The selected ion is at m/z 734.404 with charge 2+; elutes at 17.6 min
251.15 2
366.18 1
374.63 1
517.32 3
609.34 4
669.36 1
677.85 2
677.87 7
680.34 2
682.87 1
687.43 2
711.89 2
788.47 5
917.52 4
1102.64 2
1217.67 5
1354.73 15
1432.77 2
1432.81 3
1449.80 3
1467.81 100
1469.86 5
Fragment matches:
| m/z | ion |
|---|---|
| 251.15 | b2 |
| 366.18 | b3 |
| 609.34 | y10(2+) |
| 677.87 | y11(2+) |
| 680.34 | b5 |
| 788.47 | y7 |
| 917.52 | y8 |
| 1102.64 | y9 |
| 1217.67 | y10 |
| 1354.73 | y11 |
| 1467.81 | parent |
Candidate: LHDK[+57.0215]ETGITQLR, probability 0.40 or another sequence or form, probability 0.60
Measured neutral mass: 1466.793 Da

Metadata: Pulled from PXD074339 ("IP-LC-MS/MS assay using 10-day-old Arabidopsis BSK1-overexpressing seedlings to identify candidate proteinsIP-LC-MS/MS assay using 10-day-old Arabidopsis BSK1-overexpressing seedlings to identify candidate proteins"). Source organism: Arabidopsis thaliana. Enzyme used for proteolysis: trypsin. For these measurements the instrument was timsTOF Pro and fragmentation was done by CID.